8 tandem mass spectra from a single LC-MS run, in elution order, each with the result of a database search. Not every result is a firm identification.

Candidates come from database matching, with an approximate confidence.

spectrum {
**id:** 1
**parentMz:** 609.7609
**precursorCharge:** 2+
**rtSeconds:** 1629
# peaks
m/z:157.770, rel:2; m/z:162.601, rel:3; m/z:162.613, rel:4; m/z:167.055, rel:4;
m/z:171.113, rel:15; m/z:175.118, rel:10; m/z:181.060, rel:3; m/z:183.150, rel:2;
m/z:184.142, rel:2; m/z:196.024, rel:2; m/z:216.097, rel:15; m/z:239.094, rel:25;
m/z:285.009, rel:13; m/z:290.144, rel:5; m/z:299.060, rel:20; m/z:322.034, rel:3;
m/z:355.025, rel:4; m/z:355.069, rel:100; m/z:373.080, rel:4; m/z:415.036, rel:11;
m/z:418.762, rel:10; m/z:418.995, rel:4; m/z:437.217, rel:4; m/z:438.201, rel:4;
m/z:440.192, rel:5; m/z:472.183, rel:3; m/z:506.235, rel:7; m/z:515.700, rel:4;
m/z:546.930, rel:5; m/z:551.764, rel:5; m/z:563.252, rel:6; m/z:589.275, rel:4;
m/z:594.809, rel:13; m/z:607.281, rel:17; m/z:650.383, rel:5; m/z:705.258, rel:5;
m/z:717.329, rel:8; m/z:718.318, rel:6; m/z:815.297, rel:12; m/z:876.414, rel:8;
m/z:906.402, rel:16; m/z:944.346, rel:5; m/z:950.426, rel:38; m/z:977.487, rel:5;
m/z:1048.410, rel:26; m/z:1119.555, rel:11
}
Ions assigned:
y1 +R 175.118
y2 +D 290.144
y3 +F 437.217
y5 +TS[Phospho] 705.258
y8 +SQQ 1048.410
b2 +AV 171.113
y4-H3PO4 506.235
y5-H3PO4 607.281
y6-H2O 815.297
y7-NH3 944.346
y7-H2O^2+ 472.183
y8-H3PO4 950.426
y8-H2O^2+ 515.700
Best candidate: AVSQQTS[Phospho]FDR
Probability: 95%
Modifications: phosphorylation on S7 | Bonds covered: 5 of 9 | Order taken from the database: A1-V2, S3-Q5, T6-S7

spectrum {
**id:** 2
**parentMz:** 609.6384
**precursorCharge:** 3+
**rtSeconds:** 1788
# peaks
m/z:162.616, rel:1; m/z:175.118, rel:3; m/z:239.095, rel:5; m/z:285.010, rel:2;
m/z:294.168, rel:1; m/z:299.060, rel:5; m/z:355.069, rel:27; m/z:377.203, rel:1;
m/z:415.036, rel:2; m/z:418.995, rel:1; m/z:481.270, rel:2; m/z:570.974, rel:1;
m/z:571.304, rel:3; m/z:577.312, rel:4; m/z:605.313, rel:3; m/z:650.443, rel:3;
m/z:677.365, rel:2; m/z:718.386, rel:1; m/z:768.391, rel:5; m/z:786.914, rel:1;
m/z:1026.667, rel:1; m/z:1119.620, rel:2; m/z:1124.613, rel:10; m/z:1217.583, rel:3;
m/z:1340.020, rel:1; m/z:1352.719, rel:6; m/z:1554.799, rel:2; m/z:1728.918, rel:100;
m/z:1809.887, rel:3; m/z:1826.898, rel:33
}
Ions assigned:
y1 +R 175.118
y8 768.391
y11 +SLR 1124.613
y13 +LD 1352.719
b2 +RH 294.168
y14-H3PO4^2+ 718.386
y15-H3PO4^2+ 786.914
b3-H3PO4 377.203
b5-H3PO4 605.313
b8-H3PO4^2+ 481.270
b15-H3PO4 1554.799
precursor 1826.898
Best candidate: RHT[Phospho]LDSLRPVGGPADR
Probability: 90%
Modifications: phosphorylation on T3 | Bonds covered: 5 of 15 | Order taken from the database: R1-H2, L4-D5, S6-R8, P9-D15

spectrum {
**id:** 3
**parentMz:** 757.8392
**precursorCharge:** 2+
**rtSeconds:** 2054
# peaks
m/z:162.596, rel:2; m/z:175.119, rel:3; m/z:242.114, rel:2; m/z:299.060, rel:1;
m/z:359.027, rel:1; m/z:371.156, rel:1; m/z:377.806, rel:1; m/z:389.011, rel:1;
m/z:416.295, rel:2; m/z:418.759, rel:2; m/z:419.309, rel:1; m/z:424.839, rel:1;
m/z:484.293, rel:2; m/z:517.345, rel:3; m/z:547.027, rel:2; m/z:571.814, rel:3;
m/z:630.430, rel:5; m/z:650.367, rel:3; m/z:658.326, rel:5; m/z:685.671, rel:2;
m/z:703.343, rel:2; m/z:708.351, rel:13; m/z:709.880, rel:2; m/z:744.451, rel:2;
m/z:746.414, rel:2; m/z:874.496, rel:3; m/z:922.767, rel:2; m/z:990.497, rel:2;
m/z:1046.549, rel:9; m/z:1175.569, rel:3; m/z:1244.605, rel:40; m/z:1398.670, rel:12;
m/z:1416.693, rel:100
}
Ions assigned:
y1 +R 175.119
y3 +LK 416.295
y4 +T 517.345
y5 +I 630.430
y7 +ED 874.496
y9 +GD 1046.549
y11-H3PO4 1244.605
y12-H3PO4^2+ 658.326
b3-H3PO4 242.114
b4-H3PO4 371.156
Best candidate: TAS[Phospho]EGDEDITLKR
Probability: 95%
Modifications: phosphorylation on S3 | Bonds covered: 6 of 12 | Order taken from the database: T1-E4, G5-D6, E7-D8, L11-K12

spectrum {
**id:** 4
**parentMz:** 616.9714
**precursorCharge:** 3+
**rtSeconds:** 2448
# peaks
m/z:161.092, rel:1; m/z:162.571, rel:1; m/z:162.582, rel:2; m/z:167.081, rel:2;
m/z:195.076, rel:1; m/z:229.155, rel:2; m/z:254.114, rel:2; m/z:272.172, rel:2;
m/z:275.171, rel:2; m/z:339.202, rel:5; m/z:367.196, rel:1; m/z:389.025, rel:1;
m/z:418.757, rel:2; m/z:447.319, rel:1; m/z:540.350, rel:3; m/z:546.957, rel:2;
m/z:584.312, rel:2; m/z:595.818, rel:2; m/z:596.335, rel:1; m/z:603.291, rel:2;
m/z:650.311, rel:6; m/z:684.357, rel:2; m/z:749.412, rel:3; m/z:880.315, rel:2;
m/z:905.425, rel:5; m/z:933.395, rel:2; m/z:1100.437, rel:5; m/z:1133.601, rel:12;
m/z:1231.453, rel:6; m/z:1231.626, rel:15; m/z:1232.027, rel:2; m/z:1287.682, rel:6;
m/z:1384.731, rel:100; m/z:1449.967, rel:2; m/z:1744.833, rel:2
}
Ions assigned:
y11^2+ 595.818
y12 +P 1287.682
y13 +P 1384.731
y14^2+ +L 749.412
y13-NH3^2+ 684.357
y16-NH3 1744.833
b3-H3PO4 254.114
b4-H3PO4 367.196
precursor-H3PO4^3+ 584.312
Best candidate: SS[Phospho]PLPPPPTERPPPSGR
Probability: 60%
Next best: S[Phospho]SPLPPPPTERPPPSGR, probability 25%
The doubt is over which residue is modified.

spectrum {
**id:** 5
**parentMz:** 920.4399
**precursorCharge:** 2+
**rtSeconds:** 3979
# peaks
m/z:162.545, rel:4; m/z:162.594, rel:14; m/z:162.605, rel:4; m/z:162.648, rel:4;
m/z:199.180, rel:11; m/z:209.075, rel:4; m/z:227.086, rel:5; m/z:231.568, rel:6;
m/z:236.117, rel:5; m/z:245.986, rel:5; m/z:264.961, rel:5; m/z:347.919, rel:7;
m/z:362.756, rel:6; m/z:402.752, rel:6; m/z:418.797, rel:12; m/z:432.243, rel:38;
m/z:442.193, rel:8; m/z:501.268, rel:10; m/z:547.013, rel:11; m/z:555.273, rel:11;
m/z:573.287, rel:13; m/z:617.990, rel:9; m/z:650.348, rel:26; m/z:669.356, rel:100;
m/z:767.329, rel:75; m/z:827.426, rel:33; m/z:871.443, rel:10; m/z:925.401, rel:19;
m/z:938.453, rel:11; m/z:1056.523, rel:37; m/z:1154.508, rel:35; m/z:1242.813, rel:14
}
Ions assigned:
y4 432.243
y7 +PAS[Phospho] 767.329
y9 +SA 925.401
y11 +TQ 1154.508
b6 573.287
y5-H3PO4 501.268
y7-H3PO4 669.356
y9-H3PO4 827.426
b6-H2O 555.273
b11-NH3 1056.523
a2 199.180
precursor-H3PO4^2+ 871.443
Best candidate: ILDSGSLTQSAPAS[Phospho]PTSK
Probability: 90%
Modifications: phosphorylation on S14 | Bonds covered: 5 of 17 | Order taken from the database: I1-S6, T8-Q9, S10-A11, P12-S14, P15-K18

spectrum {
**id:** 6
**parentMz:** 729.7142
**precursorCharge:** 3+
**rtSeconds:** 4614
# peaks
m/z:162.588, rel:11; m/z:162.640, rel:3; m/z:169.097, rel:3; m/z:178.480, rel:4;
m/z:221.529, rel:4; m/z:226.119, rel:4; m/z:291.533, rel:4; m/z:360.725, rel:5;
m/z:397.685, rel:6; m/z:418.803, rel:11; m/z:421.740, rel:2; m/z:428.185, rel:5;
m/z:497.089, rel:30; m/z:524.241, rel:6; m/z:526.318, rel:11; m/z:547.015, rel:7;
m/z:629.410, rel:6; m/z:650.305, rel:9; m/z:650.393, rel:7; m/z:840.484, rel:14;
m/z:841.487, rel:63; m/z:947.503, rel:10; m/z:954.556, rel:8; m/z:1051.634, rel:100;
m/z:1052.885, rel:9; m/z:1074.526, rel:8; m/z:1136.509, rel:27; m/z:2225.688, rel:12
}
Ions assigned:
y5 629.410
y7 +PD 841.487
y9 +PL 1051.634
y9^2+ 526.318
b11 1136.509
b10-H2O^2+ 524.241
AP internal 169.097
Best candidate: NRS[Phospho]PTSLSAAAPLPDLKNVR
Probability: 35%
Next best: NRSPTSLS[Phospho]AAAPLPDLKNVR, probability 10%; NRSPTS[Phospho]LSAAAPLPDLKNVR, probability 10%; NRSPT[Phospho]SLSAAAPLPDLKNVR, probability 5%
The doubt is over which residue is modified.

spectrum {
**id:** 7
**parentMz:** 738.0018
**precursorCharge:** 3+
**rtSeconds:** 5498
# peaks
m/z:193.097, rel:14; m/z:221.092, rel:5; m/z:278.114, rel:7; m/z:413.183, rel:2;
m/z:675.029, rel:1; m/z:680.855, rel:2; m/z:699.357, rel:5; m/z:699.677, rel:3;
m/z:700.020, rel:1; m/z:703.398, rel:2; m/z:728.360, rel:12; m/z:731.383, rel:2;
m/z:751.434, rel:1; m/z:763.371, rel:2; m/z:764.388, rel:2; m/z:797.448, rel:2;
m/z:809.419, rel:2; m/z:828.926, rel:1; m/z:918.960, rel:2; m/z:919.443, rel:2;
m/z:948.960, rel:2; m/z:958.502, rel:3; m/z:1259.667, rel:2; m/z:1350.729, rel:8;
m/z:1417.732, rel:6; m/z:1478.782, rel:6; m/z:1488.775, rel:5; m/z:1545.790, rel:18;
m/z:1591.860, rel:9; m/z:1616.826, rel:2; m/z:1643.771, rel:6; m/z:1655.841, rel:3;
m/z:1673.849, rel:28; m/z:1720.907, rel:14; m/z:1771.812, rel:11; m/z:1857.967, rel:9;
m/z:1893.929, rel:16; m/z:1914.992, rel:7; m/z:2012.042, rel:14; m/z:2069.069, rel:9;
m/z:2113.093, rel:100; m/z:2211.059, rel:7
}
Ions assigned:
y7 703.398
y16 1643.771
b2 +GY 221.092
b3 +G 278.114
y12-H3PO4 1259.667
y13-H3PO4^2+ 680.855
y14-H3PO4 1417.732
y15-H3PO4 1488.775
y16-H3PO4 1545.790
y17-H3PO4 1616.826
y18-H3PO4 1673.849
y19-H3PO4^2+ 918.960
y20-H3PO4 1893.929
a2 193.097
Best candidate: GYGYGAGAGTLS[Phospho]MDKGESLGIK
Probability: 70%
Next best: GYGYGAGAGT[Phospho]LSMDKGESLGIK, probability 15%
The doubt is over which residue is modified.

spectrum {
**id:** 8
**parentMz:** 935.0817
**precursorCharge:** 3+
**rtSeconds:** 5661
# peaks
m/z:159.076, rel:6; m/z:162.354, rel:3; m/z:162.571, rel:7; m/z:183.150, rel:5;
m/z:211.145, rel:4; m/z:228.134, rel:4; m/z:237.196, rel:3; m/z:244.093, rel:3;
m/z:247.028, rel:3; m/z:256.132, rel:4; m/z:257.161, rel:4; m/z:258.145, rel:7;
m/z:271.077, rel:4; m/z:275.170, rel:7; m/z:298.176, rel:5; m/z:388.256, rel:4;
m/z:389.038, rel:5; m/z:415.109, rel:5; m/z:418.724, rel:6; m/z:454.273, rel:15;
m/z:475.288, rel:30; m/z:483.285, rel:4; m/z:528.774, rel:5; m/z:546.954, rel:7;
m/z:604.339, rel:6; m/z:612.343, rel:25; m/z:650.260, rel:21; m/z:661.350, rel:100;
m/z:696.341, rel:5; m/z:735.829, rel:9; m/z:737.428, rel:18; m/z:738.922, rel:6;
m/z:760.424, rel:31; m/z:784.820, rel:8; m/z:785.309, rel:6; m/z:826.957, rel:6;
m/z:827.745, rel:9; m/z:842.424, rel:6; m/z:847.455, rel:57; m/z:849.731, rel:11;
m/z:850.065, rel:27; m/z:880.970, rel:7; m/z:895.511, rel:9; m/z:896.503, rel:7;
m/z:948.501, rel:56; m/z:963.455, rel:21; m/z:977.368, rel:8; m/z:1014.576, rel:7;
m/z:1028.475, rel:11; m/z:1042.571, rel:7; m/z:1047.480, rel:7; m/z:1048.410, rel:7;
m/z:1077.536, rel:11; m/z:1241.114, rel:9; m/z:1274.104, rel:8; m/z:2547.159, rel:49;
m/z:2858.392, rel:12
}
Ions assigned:
y2 +QK 275.170
y3 +L 388.256
y4 +S 475.288
y5 +E 604.339
y6 +G 661.350
y7 +V 760.424
y8 +S 847.455
y9 +T 948.501
y10 +E 1077.536
b2 +SA 159.076
b3 +P 256.132
b6 +LSR 612.343
b9 +PSV 895.511
b10 +F 1042.571
y2-H2O 257.161
y2-NH3 258.145
y20-H3PO4^2+ 1047.480
y24-H3PO4 2547.159
y24-H3PO4^2+ 1274.104
a3 228.134
a10 1014.576
PL-CO internal 183.150
PL internal 211.145
PLS internal 298.176
Best candidate: SAPLSRPSVFGDDS[Phospho]DDETSVGESLQK
Probability: 98%
Modifications: phosphorylation on S14 | Bonds covered: 14 of 25 | Order taken from the database: S1-A2, L4-R6, P7-V9, G11-D16, Q25-K26

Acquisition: Species: Carassius carassius. Sample conditions: material: brain; extract: phosphopeptides (TiO2 enrichment). Proteins were subjected to digestion with trypsin. The data come from Q Exactive.